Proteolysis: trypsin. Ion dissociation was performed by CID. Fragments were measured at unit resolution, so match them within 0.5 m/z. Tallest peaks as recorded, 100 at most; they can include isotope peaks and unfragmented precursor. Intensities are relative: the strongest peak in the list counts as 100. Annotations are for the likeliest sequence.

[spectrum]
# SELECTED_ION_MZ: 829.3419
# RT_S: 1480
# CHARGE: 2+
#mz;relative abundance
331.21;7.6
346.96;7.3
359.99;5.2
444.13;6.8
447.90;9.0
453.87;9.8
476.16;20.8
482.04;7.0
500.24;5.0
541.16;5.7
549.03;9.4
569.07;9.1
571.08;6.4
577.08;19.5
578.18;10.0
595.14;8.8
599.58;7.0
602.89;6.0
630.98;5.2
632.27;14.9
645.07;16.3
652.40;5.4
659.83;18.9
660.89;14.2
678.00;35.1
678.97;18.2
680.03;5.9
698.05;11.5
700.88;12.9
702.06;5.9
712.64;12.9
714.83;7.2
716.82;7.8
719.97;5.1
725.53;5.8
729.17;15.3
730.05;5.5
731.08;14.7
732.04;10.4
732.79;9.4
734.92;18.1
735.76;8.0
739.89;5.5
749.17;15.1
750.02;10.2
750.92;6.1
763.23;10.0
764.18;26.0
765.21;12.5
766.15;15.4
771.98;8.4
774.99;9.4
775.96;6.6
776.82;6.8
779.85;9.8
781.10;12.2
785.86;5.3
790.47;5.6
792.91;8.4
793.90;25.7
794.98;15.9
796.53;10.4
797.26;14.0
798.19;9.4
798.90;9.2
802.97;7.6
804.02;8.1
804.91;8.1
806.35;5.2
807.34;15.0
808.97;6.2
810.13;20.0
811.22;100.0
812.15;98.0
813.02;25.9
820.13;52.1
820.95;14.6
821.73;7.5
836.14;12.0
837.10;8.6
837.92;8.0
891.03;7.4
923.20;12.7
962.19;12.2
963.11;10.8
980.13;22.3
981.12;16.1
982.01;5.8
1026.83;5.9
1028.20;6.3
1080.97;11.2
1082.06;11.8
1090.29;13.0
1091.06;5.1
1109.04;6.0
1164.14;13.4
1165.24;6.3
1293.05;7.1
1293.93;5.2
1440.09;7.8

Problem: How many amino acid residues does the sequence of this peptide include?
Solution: 15 residues in total.

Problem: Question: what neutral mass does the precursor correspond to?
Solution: The expression (m/z − 1.00728) × 2 evaluates to 1656.669 Da.

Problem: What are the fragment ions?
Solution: y3 +EAK 346.96 | y4 +E 476.16 | y5 +T 577.08 | y7 +AT 749.17 | y8 +S 836.14 | y9 +S 923.20 | b3 +[Acetyl]-M[Oxidation]EE 447.90 | b4 +T 549.03 | b6 +EG 734.92 | b7-H2O 804.02 | b8-H2O 891.03 | b11-H2O 1164.14 | b5 or y6 678.00 | b9-H2O or y10-H2O 962.19 | b9 or y10 980.13 | precursor-H2O++ 820.13 | y5 13C 578.18 | b6 13C 735.76 | b11-H2O 13C 1165.24

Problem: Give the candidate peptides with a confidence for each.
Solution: [Acetyl]-M[Oxidation]EETEGSSATTEEAK 99%

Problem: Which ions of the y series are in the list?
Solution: y3, y4, y5, y7, y8 and y9.

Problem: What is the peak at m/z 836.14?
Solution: m/z 836.14 corresponds to y8, i.e. the last 8 residues (SATTEEAK), charge 1+.

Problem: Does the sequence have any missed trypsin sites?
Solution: None were missed.